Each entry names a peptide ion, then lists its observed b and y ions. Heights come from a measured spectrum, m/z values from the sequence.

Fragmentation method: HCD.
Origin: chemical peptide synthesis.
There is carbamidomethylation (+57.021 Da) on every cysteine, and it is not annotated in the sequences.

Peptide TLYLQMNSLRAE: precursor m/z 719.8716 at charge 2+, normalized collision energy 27
148.060	63	y1
215.139	52	b2
378.202	64	b3
689.358	32	y6
820.398	76	y7
948.457	100	y8
1061.541	94	y9
1224.604	46	y10

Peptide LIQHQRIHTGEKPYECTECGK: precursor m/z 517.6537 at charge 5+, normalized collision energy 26
147.113	40	y1
182.586	5	y3(2+)
204.134	24	y2
227.175	42	b2
297.631	8	y5(2+)
342.870	8	b8(3+)
364.165	98	y3
376.553	7	b9(3+)
377.647	11	y6(2+)
388.730	11	b6(2+)
395.560	4	b10(3+)
445.272	4	b7(2+)
481.272	5	b12(3+)
492.293	4	b4
493.208	86	y4
513.801	61	b8(2+)
520.222	11	y13(3+)
567.978	7	b14(3+)
572.226	17	y9(2+)
594.255	100	y5
610.992	48	b15(3+)
636.273	4	y10(2+)
655.637	4	y16(3+)
657.357	13	b11(2+)
664.335	45	b16(3+)
698.018	20	b17(3+)
700.795	9	y11(2+)
721.405	5	b12(2+)
729.305	35	y12(2+)
741.032	8	b18(3+)
744.009	45	y18(3+)
754.286	54	y6
769.931	5	b13(2+)
779.829	31	y13(2+)
786.695	6	y19(3+)
883.328	14	y7
889.537	7	b7
915.984	5	b15(2+)
1143.445	12	y9

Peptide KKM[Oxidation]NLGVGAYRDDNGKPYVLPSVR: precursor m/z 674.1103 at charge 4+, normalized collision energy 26
129.102	9	b2(2+)
175.119	3	y1
257.197	1	b2
360.195	2	b10(3+)
394.228	1	b7(2+)
458.272	11	y4
465.774	17	y8(2+)
571.356	6	y5
588.633	4	b16(3+)
593.644	1	y15(3+)
615.354	1	y11(2+)
620.984	3	b17(3+)
675.339	100	b18(3+)
675.353	100	b12(2+)
708.362	2	b19(3+)
732.867	2	b13(2+)
789.888	2	b14(2+)
813.081	1	y22(3+)
818.399	4	b15(2+)
833.488	2	y7
882.446	9	b16(2+)
930.541	9	y8

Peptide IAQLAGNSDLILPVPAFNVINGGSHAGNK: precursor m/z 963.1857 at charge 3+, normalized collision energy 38
147.113	6	y1
185.128	44	b2
195.111	2	y4(2+)
261.156	3	y2
313.187	100	b3
318.177	12	y3
389.214	22	y4
426.271	18	b4
497.308	13	b5
526.273	21	y5
527.275	8	y11(2+)
554.330	4	b6
584.297	4	y12(2+)
613.305	10	y6
668.373	7	b7
670.327	11	y7
727.348	34	y8
741.876	16	y15(2+)
755.405	3	b8
841.391	48	y9
870.432	21	b9
896.479	4	y18(2+)
954.475	41	y10
983.516	16	b10
1053.544	12	y11
1096.600	9	b11
1167.587	14	y12
1209.684	2	b12
1314.655	7	y13
1385.692	5	y14
1482.745	41	y15
1581.813	3	y16
1678.866	21	y17
1791.950	2	y18

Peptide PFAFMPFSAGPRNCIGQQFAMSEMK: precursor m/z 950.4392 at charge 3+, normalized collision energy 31
147.113	16	y1
245.128	79	b2
278.153	21	y2
316.166	84	b3
463.234	47	b4
494.228	24	y4
594.274	11	b5
625.268	16	y5
696.305	13	y6
843.374	6	y7
927.426	7	y16(2+)
971.432	8	y8
1006.461	14	y18(2+)
1079.995	8	y19(2+)
1128.522	100	y20(2+)
1156.513	12	y10
1194.042	21	y21(2+)
1267.576	10	y22(2+)
1303.095	16	y23(2+)
1376.629	8	y24(2+)

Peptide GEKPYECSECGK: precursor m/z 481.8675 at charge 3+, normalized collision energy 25
147.113	16	y1
187.071	34	b2
352.666	16	b6(2+)
364.165	14	y3
370.639	24	y6(2+)
493.208	23	y4
575.282	35	b5
580.240	66	y5
629.266	100	y10(2+)
704.325	36	b6
740.270	50	y6
1240.461	9	b10

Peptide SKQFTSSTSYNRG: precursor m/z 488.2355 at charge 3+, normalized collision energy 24
216.134	13	b2
232.140	2	y2
255.127	6	y4(2+)
296.658	7	b5(2+)
298.643	14	y5(2+)
344.193	5	b3
346.183	26	y3
349.167	16	y6(2+)
383.690	6	b7(2+)
392.683	3	y7(2+)
434.214	3	b8(2+)
477.730	2	b9(2+)
486.723	2	y9(2+)
491.261	7	b4
509.247	65	y4
592.309	10	b5
596.279	100	y5
679.341	12	b6
688.334	2	y12(2+)
697.326	31	y6
766.373	10	b7
784.358	13	y7
867.421	3	b8
871.390	7	y8
954.453	2	b9

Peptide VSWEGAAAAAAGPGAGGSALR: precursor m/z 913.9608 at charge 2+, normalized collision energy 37
175.119	44	y1
187.108	7	b2
288.203	5	y2
359.240	5	y3
560.315	16	y6
688.374	6	y8
701.325	5	b7
785.426	44	y9
842.448	100	y10
913.485	68	y11
984.522	69	y12
1055.559	70	y13
1126.596	52	y14
1197.633	14	y15

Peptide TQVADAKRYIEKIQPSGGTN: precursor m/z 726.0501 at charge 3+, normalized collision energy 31
133.061	29	y1
230.114	100	b2
234.108	10	y2
291.130	1	y3
329.182	16	b3
348.151	2	y4
400.219	1	b4
435.183	2	y5
435.743	1	b8(2+)
517.275	1	b9(2+)
532.236	30	y6
573.817	1	b10(2+)
586.283	1	b6
638.338	1	b11(2+)
660.295	4	y7
702.386	3	b12(2+)
714.378	4	b7
731.886	1	y13(2+)
758.928	3	b13(2+)
773.379	1	y8
795.934	1	y14(2+)
822.957	12	b14(2+)
831.452	6	y15(2+)
870.479	1	b8
871.483	1	b15(2+)
888.966	5	y16(2+)
901.474	2	y9
914.999	2	b16(2+)
924.484	22	y17(2+)
943.510	2	b17(2+)
972.021	4	b18(2+)
974.018	32	y18(2+)
1022.545	5	b19(2+)
1030.516	2	y10
1038.048	1	y19(2+)
1146.627	1	b10
1275.669	1	b11
1306.664	1	y12
1516.848	1	b13

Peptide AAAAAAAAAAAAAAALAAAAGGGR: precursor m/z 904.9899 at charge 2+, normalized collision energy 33
143.081	3	b2
175.119	6	y1
214.119	19	b3
285.156	36	b4
289.162	3	y3
346.183	12	y4
356.193	56	b5
417.220	10	y5
427.230	83	b6
488.258	15	y6
498.267	100	b7
559.295	22	y7
569.304	86	b8
630.332	29	y8
640.341	71	b9
711.378	54	b10
743.416	22	y9
782.416	34	b11
814.453	36	y10
853.453	23	b12
885.490	47	y11
924.490	13	b13
956.527	62	y12
995.527	6	b14
1027.564	70	y13
1066.564	3	b15
1098.601	70	y14
1169.639	66	y15
1179.648	3	b16
1240.676	61	y16
1311.713	43	y17
1382.750	30	y18
1453.787	14	y19
1524.824	5	y20

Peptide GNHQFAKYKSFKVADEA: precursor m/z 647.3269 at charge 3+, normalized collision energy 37
172.072	16	b2
219.098	11	y2
219.098	11	b4(2+)
309.131	100	b3
334.124	10	y3
437.189	82	b4
473.730	10	b8(2+)
497.764	13	y9(2+)
584.258	53	b5
632.325	24	y6
655.295	63	b6
718.875	25	b12(2+)
768.410	18	b13(2+)
779.393	20	y7
783.390	15	b7
803.928	12	b14(2+)
866.425	43	y8
994.520	19	y9

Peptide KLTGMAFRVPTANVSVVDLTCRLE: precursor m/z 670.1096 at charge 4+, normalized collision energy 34
148.060	35	y1
242.186	12	b2
261.145	9	y2
289.142	2	y4(2+)
301.670	1	b6(2+)
339.666	9	y5(2+)
343.234	5	b3
396.208	6	y6(2+)
417.246	13	y3
425.241	1	b12(3+)
453.255	4	b8(2+)
463.255	3	b13(3+)
496.278	3	b14(3+)
502.789	8	b9(2+)
525.289	9	b15(3+)
531.296	9	b5
551.315	3	b10(2+)
577.276	57	y4
601.839	14	b11(2+)
602.333	15	b6
637.358	28	b12(2+)
678.324	91	y5
694.379	100	b13(2+)
738.380	3	y13(2+)
743.914	40	b14(2+)
749.401	2	b7
787.430	47	b15(2+)
791.408	40	y6
806.431	4	b22(3+)
836.964	20	b16(2+)
886.498	5	b17(2+)
905.503	2	b8
906.435	65	y7
944.011	15	b18(2+)
1004.571	5	b9
1005.503	28	y8
1104.572	5	y9
1191.604	3	y10

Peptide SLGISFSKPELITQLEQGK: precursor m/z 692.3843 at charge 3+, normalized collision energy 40
147.113	46	y1
201.123	100	b2
204.134	25	y2
258.145	90	b3
332.193	21	y3
371.229	8	b4
461.235	22	y4
574.320	26	y5
702.378	10	y6
751.417	7	b14(2+)
803.426	25	y7
872.480	8	b16(2+)
916.510	8	y8
1255.689	22	y11